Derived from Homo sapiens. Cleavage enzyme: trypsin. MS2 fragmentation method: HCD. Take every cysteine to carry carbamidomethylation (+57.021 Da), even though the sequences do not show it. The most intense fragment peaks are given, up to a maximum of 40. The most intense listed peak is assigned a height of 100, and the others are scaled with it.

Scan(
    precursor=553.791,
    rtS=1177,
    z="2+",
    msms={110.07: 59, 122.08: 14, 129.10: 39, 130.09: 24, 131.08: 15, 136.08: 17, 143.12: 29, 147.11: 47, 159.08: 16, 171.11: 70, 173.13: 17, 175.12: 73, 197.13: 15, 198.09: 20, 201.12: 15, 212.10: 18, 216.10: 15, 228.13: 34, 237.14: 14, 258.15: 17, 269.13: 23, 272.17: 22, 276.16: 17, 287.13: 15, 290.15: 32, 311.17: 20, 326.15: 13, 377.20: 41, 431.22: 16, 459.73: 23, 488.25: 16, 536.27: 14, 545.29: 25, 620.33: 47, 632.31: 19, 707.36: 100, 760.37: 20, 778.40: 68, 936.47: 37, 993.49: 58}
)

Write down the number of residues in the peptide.
12 residues in total.

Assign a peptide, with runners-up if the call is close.
LGGTASGSVTEK
How sure: 99%

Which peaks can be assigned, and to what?
ion	m/z
y7	707.36
b2	171.11
y8	778.40
y11	993.49
y6	620.33
y1	147.11
y3	377.20
y1-H2O	129.10
y10	936.47
b3	228.13
a2	143.12
y1-NH3	130.09
y10-H2O²⁺	459.73
int GGT-H2O	198.09
b4-H2O	311.17
int VT-CO	173.13
y2-H2O	258.15
y11-H2O²⁺	488.25
int GT	159.08
y9-H2O²⁺	431.22
int VT	201.12
int GT-CO	131.08
int GGT	216.10
int GGTA	287.13

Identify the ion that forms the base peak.
Peak m/z 707.36 -> y7: the last 7 residues (SGSVTEK), charge 1+.

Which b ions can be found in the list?
b2 and b3.

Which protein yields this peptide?
FHF complex subunit HOOK-interacting protein 2B (FHIP2B, Q86V87), residues 139 to 150.

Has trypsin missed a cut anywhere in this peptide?
There are none.